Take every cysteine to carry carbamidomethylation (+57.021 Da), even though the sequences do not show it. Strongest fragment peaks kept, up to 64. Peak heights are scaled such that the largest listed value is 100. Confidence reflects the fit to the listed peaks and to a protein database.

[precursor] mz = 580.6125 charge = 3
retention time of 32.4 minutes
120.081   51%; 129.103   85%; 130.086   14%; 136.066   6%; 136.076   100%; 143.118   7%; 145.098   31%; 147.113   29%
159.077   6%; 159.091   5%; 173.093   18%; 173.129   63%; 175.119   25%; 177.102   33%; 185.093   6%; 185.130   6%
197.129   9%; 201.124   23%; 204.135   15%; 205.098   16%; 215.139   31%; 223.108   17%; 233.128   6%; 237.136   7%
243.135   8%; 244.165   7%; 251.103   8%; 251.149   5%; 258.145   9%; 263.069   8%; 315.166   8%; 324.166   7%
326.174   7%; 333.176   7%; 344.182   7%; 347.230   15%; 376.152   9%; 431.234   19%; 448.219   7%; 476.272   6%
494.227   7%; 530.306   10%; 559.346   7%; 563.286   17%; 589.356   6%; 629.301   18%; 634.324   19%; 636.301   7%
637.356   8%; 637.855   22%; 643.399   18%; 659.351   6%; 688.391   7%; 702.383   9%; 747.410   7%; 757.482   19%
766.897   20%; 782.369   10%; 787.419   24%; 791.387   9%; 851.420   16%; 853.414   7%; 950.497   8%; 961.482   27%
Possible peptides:
  YKSYSPYDM[Oxidation]LESIK [fairly high]
Elemental formula: C79H118N16O26S; Cleavages seen: 6 of 13; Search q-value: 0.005; Organism: Mus musculus; Observed mass: 1738.816 Da
Annotation:
129.10: y(1)-H2O
130.09: y(1)-NH3
136.08: immonium Y
147.11: y(1)
347.23: y(3)
476.27: y(4)
589.36: y(5)
629.30: b(5)
787.42: y(7)-CH4SO
851.42: y(7)

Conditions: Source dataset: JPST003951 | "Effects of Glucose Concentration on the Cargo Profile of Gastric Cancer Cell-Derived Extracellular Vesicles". Source organism: Mus musculus. Recorded for this sample: strain: GAN-KP gastric cancer cells; material: extracellular vesicles from conditioned medium. The digest was prepared with trypsin. These spectra were measured on Q Exactive.